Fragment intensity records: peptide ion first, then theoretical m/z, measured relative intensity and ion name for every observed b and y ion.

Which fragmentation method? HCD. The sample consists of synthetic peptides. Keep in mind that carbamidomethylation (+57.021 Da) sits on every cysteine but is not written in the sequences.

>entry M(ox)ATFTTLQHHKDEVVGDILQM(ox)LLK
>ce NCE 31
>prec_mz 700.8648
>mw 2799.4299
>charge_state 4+
mz & rel. int. & label \\
761.459 & 1000 & y6 \\
648.375 & 821 & y5 \\
219.080 & 618 & b2 \\
1046.591 & 614 & y9 \\
147.113 & 513 & y1 \\
861.460 & 415 & y22^3 \\
963.954 & 379 & b17^2 \\
828.396 & 347 & b14^2 \\
381.233 & 273 & y6^2 \\
520.316 & 242 & y4 \\
260.197 & 215 & y2 \\
808.950 & 215 & y14^2 \\
989.570 & 201 & y8 \\
1020.496 & 183 & b18^2 \\
718.361 & 180 & b19^3 \\
874.543 & 171 & y7 \\
1145.660 & 169 & y10 \\
782.375 & 162 & b7 \\
1312.647 & 147 & b11 \\
320.127 & 135 & b3 \\
680.667 & 105 & b18^3 \\
642.972 & 99 & b17^3 \\
373.281 & 96 & y3 \\
656.827 & 84 & b11^2 \\
187.144 & 59 & y3^2 \\
$$$$

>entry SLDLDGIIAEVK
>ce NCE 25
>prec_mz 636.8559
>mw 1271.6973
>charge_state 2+
mz & rel. int. & label \\
316.150 & 1000 & b3 \\
1072.589 & 839 & y10 \\
201.123 & 801 & b2 \\
844.477 & 682 & y8 \\
729.451 & 431 & y7 \\
559.345 & 305 & y5 \\
957.562 & 283 & y9 \\
446.261 & 223 & y4 \\
246.181 & 137 & y2 \\
544.261 & 132 & b5 \\
429.234 & 127 & b4 \\
375.224 & 87 & y3 \\
147.113 & 77 & y1 \\
714.367 & 70 & b7 \\
672.429 & 66 & y6 \\
601.283 & 39 & b6 \\
593.340 & 29 & y11^2 \\
536.798 & 27 & y10^2 \\
827.451 & 21 & b8 \\
1027.531 & 17 & b10 \\
898.488 & 14 & b9 \\
479.284 & 10 & y9^2 \\
1126.599 & 7 & b11 \\
422.742 & 3 & y8^2 \\
1185.672 & 2 & y11 \\
$$$$

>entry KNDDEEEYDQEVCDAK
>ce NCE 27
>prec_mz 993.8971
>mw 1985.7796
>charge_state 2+
mz & rel. int. & label \\
493.208 & 1000 & y4 \\
218.150 & 881 & y2 \\
964.404 & 650 & y8 \\
1138.417 & 636 & b9 \\
1514.595 & 566 & y12 \\
592.276 & 562 & y5 \\
1256.510 & 555 & y10 \\
473.199 & 543 & b4 \\
1127.467 & 541 & y9 \\
849.377 & 539 & y7 \\
1385.553 & 471 & y11 \\
1494.587 & 454 & b12 \\
860.327 & 434 & b7 \\
731.284 & 434 & b6 \\
333.177 & 364 & y3 \\
1395.518 & 364 & b11 \\
1769.644 & 362 & b14 \\
1023.390 & 359 & b8 \\
1744.649 & 342 & y14 \\
1858.692 & 321 & y15 \\
147.113 & 321 & y1 \\
1629.622 & 296 & y13 \\
721.319 & 273 & y6 \\
358.172 & 261 & b3 \\
602.242 & 222 & b5 \\
243.145 & 168 & b2 \\
1266.476 & 144 & b10 \\
698.263 & 144 & b11^2 \\
1840.681 & 128 & b15 \\
$$$$

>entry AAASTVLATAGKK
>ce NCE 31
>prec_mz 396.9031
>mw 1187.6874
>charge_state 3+
mz & rel. int. & label \\
688.435 & 1000 & y7 \\
575.351 & 798 & y6 \\
143.081 & 664 & b2 \\
147.113 & 500 & y1 \\
504.314 & 349 & y5 \\
787.504 & 328 & y8 \\
403.266 & 280 & y4 \\
488.295 & 200 & y10^2 \\
523.814 & 143 & y11^2 \\
275.208 & 130 & y2 \\
444.779 & 94 & y9^2 \\
888.551 & 93 & y9 \\
$$$$

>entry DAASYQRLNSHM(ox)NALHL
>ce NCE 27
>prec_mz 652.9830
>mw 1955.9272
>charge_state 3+
mz & rel. int. & label \\
187.071 & 1000 & b2 \\
269.161 & 630 & y2 \\
850.420 & 593 & y14^2 \\
788.352 & 500 & b14^2 \\
844.894 & 499 & b15^2 \\
885.939 & 462 & y15^2 \\
258.108 & 341 & b3 \\
806.904 & 256 & y13^2 \\
851.419 & 216 & y7 \\
725.373 & 151 & y12^2 \\
714.360 & 130 & y6 \\
752.833 & 125 & b13^2 \\
695.812 & 121 & b12^2 \\
622.294 & 110 & b11^2 \\
345.140 & 99 & b4 \\
661.343 & 76 & y11^2 \\
1106.522 & 74 & b10 \\
426.213 & 72 & y7^2 \\
132.102 & 67 & y1 \\
469.729 & 62 & y8^2 \\
1019.490 & 60 & b9 \\
382.245 & 57 & y3 \\
913.424 & 55 & b16^2 \\
905.448 & 40 & b8 \\
792.363 & 30 & b7 \\
938.451 & 27 & y8 \\
453.282 & 27 & y4 \\
396.685 & 17 & b7^2 \\
526.751 & 16 & y9^2 \\
$$$$

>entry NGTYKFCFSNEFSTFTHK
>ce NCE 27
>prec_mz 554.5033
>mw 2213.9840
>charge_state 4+
mz & rel. int. & label \\
720.367 & 1000 & y6 \\
633.336 & 416 & y5 \\
648.298 & 408 & y15^3 \\
599.280 & 368 & y10^2 \\
867.436 & 367 & y7 \\
532.288 & 259 & y4 \\
672.815 & 218 & y11^2 \\
700.988 & 212 & y17^3 \\
555.764 & 199 & y9^2 \\
360.687 & 173 & y6^2 \\
434.222 & 160 & y7^2 \\
593.943 & 146 & y14^3 \\
385.219 & 137 & y3 \\
674.785 & 136 & b11^2 \\
172.072 & 119 & b2 \\
681.980 & 110 & y16^3 \\
826.364 & 108 & y13^2 \\
284.172 & 103 & y2 \\
752.830 & 86 & y12^2 \\
317.171 & 80 & y5^2 \\
147.113 & 76 & y1 \\
996.479 & 75 & y8 \\
498.743 & 71 & y8^2 \\
273.119 & 57 & b3 \\
1110.521 & 53 & y9 \\
890.412 & 48 & y14^2 \\
610.264 & 37 & b10^2 \\
436.183 & 34 & b4 \\
436.192 & 34 & b7^2 \\
1197.553 & 34 & y10 \\
266.648 & 32 & y4^2 \\
1105.477 & 27 & b9 \\
971.943 & 26 & y15^2 \\
711.346 & 25 & b6 \\
509.726 & 24 & b8^2 \\
871.377 & 20 & b7 \\
966.417 & 19 & b16^2 \\
502.222 & 19 & y12^3 \\
$$$$

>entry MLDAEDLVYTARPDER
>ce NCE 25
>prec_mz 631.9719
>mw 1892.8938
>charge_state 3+
mz & rel. int. & label \\
825.392 & 1000 & y14^2 \\
881.934 & 211 & y15^2 \\
767.878 & 177 & y13^2 \\
732.360 & 136 & y12^2 \\
245.132 & 115 & b2 \\
667.839 & 108 & y11^2 \\
304.162 & 83 & y2 \\
360.159 & 57 & b3 \\
610.325 & 48 & y10^2 \\
553.783 & 24 & y9^2 \\
431.196 & 14 & b4 \\
504.249 & 14 & y8^2 \\
887.418 & 13 & b8 \\
422.717 & 9 & y7^2 \\
560.238 & 7 & b5 \\
175.119 & 7 & y1 \\
675.265 & 6 & b6 \\
788.349 & 3 & b7 \\
795.877 & 3 & b14^2 \\
516.241 & 3 & y4 \\
$$$$